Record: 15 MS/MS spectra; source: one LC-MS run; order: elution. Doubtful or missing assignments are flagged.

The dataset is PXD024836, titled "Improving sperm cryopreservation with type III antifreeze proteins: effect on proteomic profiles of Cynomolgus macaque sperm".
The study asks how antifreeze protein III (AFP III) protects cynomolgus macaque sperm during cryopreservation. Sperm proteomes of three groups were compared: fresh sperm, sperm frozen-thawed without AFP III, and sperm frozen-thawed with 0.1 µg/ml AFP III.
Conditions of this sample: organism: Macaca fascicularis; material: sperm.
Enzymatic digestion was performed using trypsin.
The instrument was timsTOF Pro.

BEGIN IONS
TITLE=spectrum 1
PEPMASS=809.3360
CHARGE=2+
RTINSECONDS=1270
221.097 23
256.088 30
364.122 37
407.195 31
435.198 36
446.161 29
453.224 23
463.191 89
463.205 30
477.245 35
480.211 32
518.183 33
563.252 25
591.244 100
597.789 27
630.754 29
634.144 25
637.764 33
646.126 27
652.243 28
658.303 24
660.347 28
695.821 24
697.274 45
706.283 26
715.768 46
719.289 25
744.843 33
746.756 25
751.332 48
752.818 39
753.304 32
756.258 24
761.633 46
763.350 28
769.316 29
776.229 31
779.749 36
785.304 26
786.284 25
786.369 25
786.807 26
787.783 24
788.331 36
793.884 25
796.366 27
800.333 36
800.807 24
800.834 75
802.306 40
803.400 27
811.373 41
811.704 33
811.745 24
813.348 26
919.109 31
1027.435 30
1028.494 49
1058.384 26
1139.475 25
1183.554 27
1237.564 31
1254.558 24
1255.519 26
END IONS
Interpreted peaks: none made
Peptide: no peptide assigned

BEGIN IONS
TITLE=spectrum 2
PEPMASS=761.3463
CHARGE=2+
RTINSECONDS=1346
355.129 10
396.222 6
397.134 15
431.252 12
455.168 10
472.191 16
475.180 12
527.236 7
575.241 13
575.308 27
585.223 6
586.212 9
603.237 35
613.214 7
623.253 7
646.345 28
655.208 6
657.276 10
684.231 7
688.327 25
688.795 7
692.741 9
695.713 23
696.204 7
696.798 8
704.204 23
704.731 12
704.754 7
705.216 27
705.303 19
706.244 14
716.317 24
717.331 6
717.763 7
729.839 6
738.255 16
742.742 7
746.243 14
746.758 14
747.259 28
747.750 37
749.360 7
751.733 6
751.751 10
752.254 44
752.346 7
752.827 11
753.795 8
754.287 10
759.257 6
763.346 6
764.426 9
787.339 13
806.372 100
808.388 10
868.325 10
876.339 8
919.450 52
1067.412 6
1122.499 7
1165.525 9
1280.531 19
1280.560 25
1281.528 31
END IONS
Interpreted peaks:
431.252 y4
575.308 y6
646.345 y7
806.372 y8
919.450 y9
1165.525 y11
1280.560 y12
472.191 b4
603.237 b5
716.317 b6
876.339 b7
455.168 b4-NH3
585.223 b5-H2O
586.212 b5-NH3
575.241 a5
688.327 a6
752.346 parent-H2O^2
752.827 parent-NH3^2
475.180 DDMI internal
Peptide: IQDDMIC[Carbamidomethyl]AGSVQGK
Confidence in the match: 0.90

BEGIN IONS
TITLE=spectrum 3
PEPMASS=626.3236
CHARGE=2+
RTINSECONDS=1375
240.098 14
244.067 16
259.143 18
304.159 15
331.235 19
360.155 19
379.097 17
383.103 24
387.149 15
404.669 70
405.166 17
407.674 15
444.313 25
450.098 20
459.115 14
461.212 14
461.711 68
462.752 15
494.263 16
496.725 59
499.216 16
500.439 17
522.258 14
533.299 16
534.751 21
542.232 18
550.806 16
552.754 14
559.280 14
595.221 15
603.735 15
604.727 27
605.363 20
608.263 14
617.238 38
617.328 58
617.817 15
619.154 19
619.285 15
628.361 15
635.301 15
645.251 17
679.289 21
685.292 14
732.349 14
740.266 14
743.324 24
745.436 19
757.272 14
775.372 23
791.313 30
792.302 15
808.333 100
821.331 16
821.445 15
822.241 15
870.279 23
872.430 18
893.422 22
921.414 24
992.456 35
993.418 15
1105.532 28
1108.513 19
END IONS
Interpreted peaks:
444.313 y4
542.232 b4
679.289 b5
808.333 b6
404.669 b6^2
921.414 b7
461.212 b7^2
992.456 b8
496.725 b8^2
1105.532 b9
821.445 y7-H2O
893.422 a7
Peptide: C[Pyro-carbamidomethyl]RLEHELAIK
Confidence in the match: 0.60

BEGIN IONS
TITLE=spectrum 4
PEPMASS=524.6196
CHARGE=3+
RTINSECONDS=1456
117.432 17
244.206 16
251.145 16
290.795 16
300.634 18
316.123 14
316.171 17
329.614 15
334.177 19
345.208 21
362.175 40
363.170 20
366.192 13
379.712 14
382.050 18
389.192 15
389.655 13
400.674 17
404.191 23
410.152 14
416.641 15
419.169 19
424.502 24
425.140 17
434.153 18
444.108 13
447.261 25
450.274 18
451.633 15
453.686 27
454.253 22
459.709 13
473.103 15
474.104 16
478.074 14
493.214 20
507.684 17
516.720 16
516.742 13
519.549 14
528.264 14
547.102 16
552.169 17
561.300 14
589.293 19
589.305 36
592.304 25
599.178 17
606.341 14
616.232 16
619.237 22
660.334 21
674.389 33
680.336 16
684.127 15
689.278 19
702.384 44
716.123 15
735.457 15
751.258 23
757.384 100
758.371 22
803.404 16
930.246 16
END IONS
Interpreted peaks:
660.334 y5
757.384 y6
362.175 b3
589.305 b5
702.384 b6
334.177 a3
674.389 a6
Peptide: [Glu->pyro-Glu]-ELHINLIPNKQDR
Confidence in the match: 0.55

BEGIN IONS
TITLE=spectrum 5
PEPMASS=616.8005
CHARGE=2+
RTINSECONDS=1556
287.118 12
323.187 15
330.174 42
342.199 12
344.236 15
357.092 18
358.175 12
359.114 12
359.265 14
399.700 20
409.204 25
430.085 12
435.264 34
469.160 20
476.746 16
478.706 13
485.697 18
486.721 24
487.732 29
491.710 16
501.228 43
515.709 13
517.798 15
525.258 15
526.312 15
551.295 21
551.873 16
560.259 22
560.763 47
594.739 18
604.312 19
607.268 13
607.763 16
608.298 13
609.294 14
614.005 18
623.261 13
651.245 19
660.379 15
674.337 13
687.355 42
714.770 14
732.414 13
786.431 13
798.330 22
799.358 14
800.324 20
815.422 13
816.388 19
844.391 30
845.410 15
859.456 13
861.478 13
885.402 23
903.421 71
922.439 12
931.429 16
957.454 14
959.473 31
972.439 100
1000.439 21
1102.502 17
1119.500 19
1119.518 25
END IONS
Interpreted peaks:
435.264 y3
687.355 y5
816.388 y6
903.421 y7
972.439 y8
486.721 y8^2
1119.518 y9
560.259 y9^2
330.174 b3
798.330 b7
799.358 y6-NH3
885.402 y7-H2O
469.160 SEHD internal
Peptide: IFS[Dehydrated]SEHDIFR
Confidence in the match: 0.75
Competing matches: IFSS[Dehydrated]EHDIFR (prob. 0.15)
Positional isomers that this scan does not fully resolve.

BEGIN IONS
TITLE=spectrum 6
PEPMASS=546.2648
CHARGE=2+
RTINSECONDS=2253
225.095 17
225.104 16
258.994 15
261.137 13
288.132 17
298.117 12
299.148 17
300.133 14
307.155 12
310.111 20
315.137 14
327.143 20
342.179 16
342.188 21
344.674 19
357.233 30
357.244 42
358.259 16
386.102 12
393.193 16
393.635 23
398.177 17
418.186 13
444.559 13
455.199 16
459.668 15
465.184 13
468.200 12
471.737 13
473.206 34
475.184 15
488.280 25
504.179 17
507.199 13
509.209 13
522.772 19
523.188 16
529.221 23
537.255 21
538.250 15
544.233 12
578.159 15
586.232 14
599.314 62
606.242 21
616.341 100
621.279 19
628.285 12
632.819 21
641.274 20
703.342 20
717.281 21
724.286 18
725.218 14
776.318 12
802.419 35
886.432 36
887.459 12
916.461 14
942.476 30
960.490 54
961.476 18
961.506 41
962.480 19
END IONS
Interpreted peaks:
357.244 y3
488.280 y4
616.341 y5
802.419 y6
960.490 y8
599.314 y5-NH3
393.193 y6-NH3^2
886.432 y7-NH3
942.476 y8-H2O
471.737 y8-H2O^2
586.232 b5-H2O
717.281 b6-H2O
537.255 parent-H2O^2
342.179 MPL internal
473.206 GTWQ internal
Peptide: MGTWQMPLK
Confidence in the match: 0.99

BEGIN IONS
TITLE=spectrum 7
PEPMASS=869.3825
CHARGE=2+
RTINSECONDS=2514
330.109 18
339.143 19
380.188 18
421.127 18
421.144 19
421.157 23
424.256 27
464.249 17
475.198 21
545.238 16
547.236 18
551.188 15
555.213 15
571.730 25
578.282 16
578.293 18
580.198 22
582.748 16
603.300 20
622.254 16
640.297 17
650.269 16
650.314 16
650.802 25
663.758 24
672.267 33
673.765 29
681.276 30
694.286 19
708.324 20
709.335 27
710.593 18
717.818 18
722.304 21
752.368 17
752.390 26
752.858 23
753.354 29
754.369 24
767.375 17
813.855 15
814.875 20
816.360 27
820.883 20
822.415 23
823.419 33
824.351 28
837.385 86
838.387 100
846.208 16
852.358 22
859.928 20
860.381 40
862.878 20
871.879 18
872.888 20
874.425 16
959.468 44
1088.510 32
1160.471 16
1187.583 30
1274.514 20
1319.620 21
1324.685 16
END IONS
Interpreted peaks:
464.249 y4
578.293 y5
709.335 y6
822.415 y7
959.468 y8
1088.510 y9
1187.583 y10
551.188 b5
650.269 b6
1160.471 b10
1274.514 b11
681.276 b12^2
852.358 b8-CH4SO
571.730 b10-H2O^2
672.267 b12-H2O^2
722.304 b13-NH3^2
837.385 parent-CH4SO^2
860.381 parent-H2O^2
380.188 EHL internal
Peptide: MSGQM[Oxidation]VEHLMNSVMK
Confidence in the match: 0.70
Competing matches: M[Oxidation]SGQMVEHLMNSVMK (prob. 0.25)
Positional isomers that this scan does not fully resolve.

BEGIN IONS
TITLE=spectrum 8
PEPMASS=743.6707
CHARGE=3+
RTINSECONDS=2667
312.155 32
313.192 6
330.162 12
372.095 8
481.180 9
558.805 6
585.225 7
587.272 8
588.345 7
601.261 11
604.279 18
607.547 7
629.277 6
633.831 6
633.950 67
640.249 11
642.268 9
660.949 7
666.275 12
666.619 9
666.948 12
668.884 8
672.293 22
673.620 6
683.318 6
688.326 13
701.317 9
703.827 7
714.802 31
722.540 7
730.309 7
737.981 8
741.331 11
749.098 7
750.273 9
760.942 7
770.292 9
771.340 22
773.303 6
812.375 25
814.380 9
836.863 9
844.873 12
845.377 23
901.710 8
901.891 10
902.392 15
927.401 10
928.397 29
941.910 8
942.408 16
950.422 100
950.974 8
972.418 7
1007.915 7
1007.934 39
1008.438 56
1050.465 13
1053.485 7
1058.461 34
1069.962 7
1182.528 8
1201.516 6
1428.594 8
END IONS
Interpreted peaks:
604.279 y4
741.331 y5
812.375 y6
927.401 y7
1428.594 y11
714.802 y11^2
771.340 y12^2
844.873 y13^2
901.891 y14^2
950.422 y15^2
633.950 y15^3
1007.934 y16^2
672.293 y16^3
1058.461 y17^2
330.162 b3
688.326 b6
941.910 y15-NH3^2
312.155 b3-H2O
845.377 y13^2 isotope
902.392 y14^2 isotope
942.408 y15-NH3^2 isotope
1008.438 y16^2 isotope
Peptide: ITDPNFINNC[Carbamidomethyl]LDAHNEWR
Confidence in the match: 0.99

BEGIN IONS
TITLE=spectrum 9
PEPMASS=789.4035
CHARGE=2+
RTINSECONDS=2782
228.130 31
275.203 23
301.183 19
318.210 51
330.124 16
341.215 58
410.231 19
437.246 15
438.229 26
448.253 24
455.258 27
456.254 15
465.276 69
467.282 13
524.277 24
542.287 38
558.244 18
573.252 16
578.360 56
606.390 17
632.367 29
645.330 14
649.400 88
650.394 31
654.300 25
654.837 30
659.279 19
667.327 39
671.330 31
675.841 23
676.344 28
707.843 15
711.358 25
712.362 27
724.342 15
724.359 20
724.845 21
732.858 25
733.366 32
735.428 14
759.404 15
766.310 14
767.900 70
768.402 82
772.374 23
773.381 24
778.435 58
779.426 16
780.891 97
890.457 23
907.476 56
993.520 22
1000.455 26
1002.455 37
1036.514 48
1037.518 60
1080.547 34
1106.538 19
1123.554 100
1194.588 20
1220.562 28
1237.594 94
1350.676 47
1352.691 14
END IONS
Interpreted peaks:
318.210 y2
465.276 y3
578.360 y4
649.400 y5
778.435 y6
907.476 y7
1036.514 y8
1123.554 y9
1237.594 y10
1350.676 y11
675.841 y11^2
732.858 y12^2
228.130 b2
341.215 b3
455.258 b4
542.287 b5
671.330 b6
1000.455 b9
301.183 y2-NH3
448.253 y3-NH3
632.367 y5-NH3
890.457 y7-NH3
1106.538 y9-NH3
1220.562 y10-NH3
667.327 y11-NH3^2
724.359 y12-NH3^2
437.246 b4-H2O
438.229 b4-NH3
524.277 b5-H2O
654.300 b6-NH3
707.843 b12-NH3^2
780.891 parent-NH3^2
330.124 EEA internal
676.344 y11^2 isotope
733.366 y12^2 isotope
1037.518 y8 isotope
Peptide: INLNSEEEALFK[Carbamyl]K
Confidence in the match: 0.85

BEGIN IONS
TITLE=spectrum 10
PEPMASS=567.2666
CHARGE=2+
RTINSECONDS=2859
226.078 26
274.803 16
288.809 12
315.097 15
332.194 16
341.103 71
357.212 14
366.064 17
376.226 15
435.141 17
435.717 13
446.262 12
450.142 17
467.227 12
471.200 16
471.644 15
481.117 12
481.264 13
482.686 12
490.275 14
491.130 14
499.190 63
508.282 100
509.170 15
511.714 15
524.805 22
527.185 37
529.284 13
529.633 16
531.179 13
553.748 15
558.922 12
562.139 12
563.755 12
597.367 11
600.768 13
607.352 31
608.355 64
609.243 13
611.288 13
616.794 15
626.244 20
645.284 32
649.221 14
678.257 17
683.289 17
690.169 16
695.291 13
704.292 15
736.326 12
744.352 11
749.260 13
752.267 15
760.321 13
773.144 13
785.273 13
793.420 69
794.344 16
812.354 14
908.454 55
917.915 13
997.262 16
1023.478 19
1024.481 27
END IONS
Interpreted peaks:
508.282 y4
607.352 y5
793.420 y6
908.454 y7
226.078 b2
341.103 b3
527.185 b4
626.244 b5
812.354 b7
490.275 y4-H2O
509.170 b4-H2O
695.291 b6-H2O
794.344 b7-H2O
499.190 a4
Peptide: QD[Dehydrated]DWVSVFR
Confidence in the match: 0.70

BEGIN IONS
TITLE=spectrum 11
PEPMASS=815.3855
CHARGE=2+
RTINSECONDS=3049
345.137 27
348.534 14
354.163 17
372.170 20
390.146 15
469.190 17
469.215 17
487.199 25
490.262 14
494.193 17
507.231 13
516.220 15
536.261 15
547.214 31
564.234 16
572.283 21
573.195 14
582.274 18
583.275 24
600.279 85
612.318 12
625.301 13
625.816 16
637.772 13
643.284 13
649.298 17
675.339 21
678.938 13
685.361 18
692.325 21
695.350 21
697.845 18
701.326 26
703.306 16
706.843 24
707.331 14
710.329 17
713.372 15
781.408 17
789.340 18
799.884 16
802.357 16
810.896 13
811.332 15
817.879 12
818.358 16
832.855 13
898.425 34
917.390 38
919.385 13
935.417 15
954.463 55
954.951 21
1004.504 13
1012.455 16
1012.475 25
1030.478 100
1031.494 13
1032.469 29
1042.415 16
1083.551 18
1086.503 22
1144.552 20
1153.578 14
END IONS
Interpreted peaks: none made
Peptide: no peptide assigned

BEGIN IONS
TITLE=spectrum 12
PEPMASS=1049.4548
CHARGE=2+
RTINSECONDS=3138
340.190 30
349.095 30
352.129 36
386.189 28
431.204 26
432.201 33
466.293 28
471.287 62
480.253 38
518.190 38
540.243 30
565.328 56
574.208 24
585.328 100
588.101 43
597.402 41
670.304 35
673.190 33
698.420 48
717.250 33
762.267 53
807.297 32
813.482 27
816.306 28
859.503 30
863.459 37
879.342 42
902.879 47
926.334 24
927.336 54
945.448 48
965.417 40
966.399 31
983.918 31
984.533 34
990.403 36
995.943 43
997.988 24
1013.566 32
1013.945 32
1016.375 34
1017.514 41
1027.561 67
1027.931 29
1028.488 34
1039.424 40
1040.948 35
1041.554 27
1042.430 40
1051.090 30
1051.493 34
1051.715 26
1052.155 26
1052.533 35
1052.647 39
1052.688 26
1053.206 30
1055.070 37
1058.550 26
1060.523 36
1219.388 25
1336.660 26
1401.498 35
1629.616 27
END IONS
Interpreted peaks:
471.287 y4
585.328 y5
698.420 y6
1013.566 y9
1336.660 y11
965.417 y16^2
1013.945 y17^2
574.208 b5
762.267 b7
1040.948 parent-NH3^2
Peptide: APNMC[Carbamidomethyl]GMYC[Carbamidomethyl]SDLLNPNLK
Confidence in the match: 0.90

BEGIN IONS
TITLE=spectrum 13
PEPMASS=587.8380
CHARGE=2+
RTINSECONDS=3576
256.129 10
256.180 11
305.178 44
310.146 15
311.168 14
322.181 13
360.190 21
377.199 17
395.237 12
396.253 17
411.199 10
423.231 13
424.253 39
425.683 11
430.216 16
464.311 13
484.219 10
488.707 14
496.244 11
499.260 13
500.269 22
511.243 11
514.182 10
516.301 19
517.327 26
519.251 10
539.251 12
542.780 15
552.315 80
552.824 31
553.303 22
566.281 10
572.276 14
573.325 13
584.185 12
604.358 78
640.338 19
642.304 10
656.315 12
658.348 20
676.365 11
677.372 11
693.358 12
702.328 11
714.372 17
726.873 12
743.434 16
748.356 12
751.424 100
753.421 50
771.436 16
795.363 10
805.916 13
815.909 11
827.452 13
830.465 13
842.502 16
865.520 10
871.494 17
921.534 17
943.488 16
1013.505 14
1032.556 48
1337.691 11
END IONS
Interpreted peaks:
305.178 y3
517.327 y5
604.358 y6
751.424 y7
921.534 y9
552.315 y11^2
311.168 b4
424.253 b5
658.348 b7
771.436 b8
553.303 b6-H2O
640.338 b7-H2O
753.421 b8-H2O
396.253 a5
743.434 a8
Peptide: AVT[Dehydrated]GIFSLVTGK
Confidence in the match: 0.85

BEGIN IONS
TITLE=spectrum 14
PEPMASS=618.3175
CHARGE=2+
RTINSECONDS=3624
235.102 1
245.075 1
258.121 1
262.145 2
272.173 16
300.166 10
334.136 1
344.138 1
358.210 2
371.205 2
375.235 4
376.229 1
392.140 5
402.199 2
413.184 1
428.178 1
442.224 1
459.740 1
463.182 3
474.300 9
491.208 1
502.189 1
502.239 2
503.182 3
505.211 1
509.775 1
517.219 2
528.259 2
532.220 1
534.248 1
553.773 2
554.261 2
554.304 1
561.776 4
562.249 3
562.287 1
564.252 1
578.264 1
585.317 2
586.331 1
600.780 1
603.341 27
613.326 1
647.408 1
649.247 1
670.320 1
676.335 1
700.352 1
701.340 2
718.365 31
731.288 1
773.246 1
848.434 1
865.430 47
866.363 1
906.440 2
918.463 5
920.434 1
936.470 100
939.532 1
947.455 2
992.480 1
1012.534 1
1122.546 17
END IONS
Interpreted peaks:
262.145 y2
375.235 y3
474.300 y4
603.341 y5
718.365 y6
865.430 y7
936.470 y8
1122.546 y9
561.776 y9^2
300.166 b2
371.205 b3
358.210 y3-NH3
700.352 y6-H2O
701.340 y6-NH3
918.463 y8-H2O
272.173 a2
245.075 DE internal
258.121 WA internal
334.136 AFD internal
392.140 FDE internal
491.208 FDEV internal
Peptide: IWAFDEVISR
Confidence in the match: 0.99

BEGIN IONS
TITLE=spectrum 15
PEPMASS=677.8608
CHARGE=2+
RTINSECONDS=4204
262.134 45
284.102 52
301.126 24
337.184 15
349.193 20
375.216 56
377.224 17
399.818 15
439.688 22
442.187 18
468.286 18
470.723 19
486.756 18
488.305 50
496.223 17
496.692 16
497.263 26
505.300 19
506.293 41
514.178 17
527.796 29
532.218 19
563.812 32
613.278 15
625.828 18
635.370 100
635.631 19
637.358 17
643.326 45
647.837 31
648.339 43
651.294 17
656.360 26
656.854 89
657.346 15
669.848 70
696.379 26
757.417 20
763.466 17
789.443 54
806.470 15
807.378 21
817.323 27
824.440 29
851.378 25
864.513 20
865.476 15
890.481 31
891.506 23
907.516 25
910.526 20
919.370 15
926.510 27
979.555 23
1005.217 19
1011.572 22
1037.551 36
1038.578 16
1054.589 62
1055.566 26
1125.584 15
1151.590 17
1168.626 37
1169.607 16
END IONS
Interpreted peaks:
262.134 y2
375.216 y3
488.305 y4
635.370 y5
806.470 y6
907.516 y7
1054.589 y8
527.796 y8^2
1168.626 y9
301.126 b2
789.443 y6-NH3
890.481 y7-NH3
1037.551 y8-NH3
1151.590 y9-NH3
284.102 b2-NH3
532.218 b4-NH3
Peptide: WNFTK[Carbamyl]FLIDK
Confidence in the match: 0.90